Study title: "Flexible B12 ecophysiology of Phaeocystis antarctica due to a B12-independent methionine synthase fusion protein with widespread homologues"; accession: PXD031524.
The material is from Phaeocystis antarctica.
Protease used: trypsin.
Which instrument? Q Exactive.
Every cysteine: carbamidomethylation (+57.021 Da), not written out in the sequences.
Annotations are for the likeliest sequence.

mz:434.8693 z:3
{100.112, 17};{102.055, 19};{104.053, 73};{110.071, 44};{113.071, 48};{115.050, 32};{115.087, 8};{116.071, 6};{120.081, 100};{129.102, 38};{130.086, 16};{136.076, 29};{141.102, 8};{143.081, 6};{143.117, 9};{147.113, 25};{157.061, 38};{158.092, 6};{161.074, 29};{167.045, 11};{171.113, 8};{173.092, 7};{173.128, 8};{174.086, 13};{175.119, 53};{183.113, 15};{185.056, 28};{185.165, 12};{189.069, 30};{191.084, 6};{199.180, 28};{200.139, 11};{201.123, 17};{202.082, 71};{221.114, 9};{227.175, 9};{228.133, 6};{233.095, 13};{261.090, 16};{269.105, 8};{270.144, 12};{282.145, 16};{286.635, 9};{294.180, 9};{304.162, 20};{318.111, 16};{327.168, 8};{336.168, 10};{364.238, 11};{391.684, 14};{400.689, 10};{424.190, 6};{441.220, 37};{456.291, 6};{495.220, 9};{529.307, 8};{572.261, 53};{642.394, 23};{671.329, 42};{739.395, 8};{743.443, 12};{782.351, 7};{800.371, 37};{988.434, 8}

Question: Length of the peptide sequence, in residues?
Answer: Peptide length = 11 residues.

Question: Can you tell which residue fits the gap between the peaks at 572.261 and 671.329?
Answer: That is a gap of 99.068, so it matches valine (V) (residue mass 99.068).

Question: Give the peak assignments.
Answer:
- 175.119: y1 +R
- 304.162: y2 +E
- 441.220: y3 +H
- 221.114: y3++
- 572.261: y4 +M
- 286.635: y4++
- 671.329: y5 +V
- 336.168: y5++
- 800.371: y6 +E
- 400.689: y6++
- 988.434: y8 +GM
- 202.082: b2 +SN
- 158.092: y1-NH3
- 424.190: y3-NH3
- 391.684: y6-H2O++
- 185.056: b2-NH3
- 174.086: a2
- 143.117: internal-LG-CO
- 161.074: internal-GM-CO
- 171.113: internal-LG
- 189.069: internal-GM
- 200.139: internal-NL-CO
- 228.133: internal-NL
- 233.095: internal-ME-CO
- 261.090: internal-ME
- 269.105: internal-MH
- 318.111: internal-GME
- 102.055: imm. E
- 104.053: imm. M
- 110.071: imm. H

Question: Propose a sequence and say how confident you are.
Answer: SNLGMEVMHER (secure)

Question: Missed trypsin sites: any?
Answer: The peptide contains none.

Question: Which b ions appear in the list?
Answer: b2.

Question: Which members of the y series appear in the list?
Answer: y1, y2, y3, y4, y5, y6 and y8.